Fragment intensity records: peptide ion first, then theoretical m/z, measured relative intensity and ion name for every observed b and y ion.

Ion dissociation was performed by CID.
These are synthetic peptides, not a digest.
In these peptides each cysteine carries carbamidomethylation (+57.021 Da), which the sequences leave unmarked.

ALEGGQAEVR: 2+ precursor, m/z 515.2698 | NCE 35
958.495|12 (y9);855.421|1111 (b9);845.411|9335 (y8);756.352|1369 (b8);716.369|9999 (y7);659.347|2593 (y6);627.310|837 (b7);602.326|1127 (y5)
556.273|1122 (b6);479.751|1495 (y9++);474.267|3576 (y4);428.214|444 (b5);423.209|7987 (y8++);403.230|2323 (y3);371.193|586 (b4);358.688|29 (y7++)
330.177|97 (y6++);314.171|1670 (b3);301.666|46 (y5++);274.187|3108 (y2);185.128|3869 (b2);175.119|1202 (y1)

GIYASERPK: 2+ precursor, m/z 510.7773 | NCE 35
963.526|1 (y8);874.442|26 (b8);850.442|3391 (y7);777.389|1221 (b7);687.378|4677 (y6);621.288|239 (b6);616.341|5966 (y5);529.309|1213 (y4)
492.245|334 (b5);482.267|277 (y8++);437.725|76 (b8++);425.725|9999 (y7++);405.213|512 (b4);400.267|1499 (y3);389.198|34 (b7++);344.193|245 (y6++)
334.176|1589 (b3);308.674|176 (y5++);265.158|3 (y4++);244.166|513 (y2);171.113|288 (b2);147.113|13 (y1)

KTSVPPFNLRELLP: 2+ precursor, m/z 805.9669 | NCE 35
1495.863|226 (b13);1482.832|200 (y13);1382.779|184 (b12);1381.784|380 (y12);1294.752|267 (y11);1269.695|172 (b11);1195.683|9081 (y10);1140.652|260 (b10)
1098.631|873 (y9);1001.578|537 (y8);984.551|421 (b9);871.467|317 (b8);854.509|353 (y7);757.424|1617 (b7);748.435|9999 (b13++);740.466|1688 (y6)
691.893|2541 (b12++);635.351|887 (b11++);627.382|533 (y5);610.356|473 (b6);598.345|1247 (y10++);513.303|332 (b5);501.293|137 (y8++);471.281|187 (y4)
436.237|215 (b8++);416.250|676 (b4);379.216|95 (b7++);342.239|249 (y3);317.182|59 (b3);230.150|52 (b2);229.155|78 (y2)